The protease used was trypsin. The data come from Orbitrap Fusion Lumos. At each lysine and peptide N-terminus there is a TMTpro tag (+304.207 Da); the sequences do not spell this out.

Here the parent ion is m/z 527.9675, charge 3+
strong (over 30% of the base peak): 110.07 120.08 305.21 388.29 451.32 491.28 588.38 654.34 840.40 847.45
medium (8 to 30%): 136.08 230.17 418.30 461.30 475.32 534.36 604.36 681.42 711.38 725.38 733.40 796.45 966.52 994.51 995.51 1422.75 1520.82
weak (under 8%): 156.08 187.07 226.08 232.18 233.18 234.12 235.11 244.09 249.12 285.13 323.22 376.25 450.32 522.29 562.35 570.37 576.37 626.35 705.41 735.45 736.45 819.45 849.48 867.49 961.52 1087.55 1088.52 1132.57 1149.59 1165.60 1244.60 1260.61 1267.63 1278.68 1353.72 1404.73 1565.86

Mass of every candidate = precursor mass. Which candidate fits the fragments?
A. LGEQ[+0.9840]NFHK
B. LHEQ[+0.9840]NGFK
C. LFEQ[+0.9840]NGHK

Select A (LGEQ[+0.9840]NFHK). Matched fragment ions of the b and y series: 10 for A, 2 for B and 4 for C.

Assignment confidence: 95%
Labelled peaks:
m/z 451.32: y1
m/z 588.38: y2
m/z 735.45: y3
m/z 849.48: y4
m/z 418.30: b1
m/z 475.32: b2
m/z 604.36: b3
m/z 733.40: b4
m/z 847.45: b5
m/z 994.51: b6
m/z 570.37: y2-H2O
m/z 576.37: a3
m/z 705.41: a4
m/z 819.45: a5
m/z 966.52: a6
m/z 522.29: p-NH3(3+)
m/z 187.07: int. GE
m/z 244.09: int. Q[+0.9840]N
m/z 285.13: int. FH
m/z 110.07: immonium H
m/z 120.08: immonium F
m/z 305.21: whole tag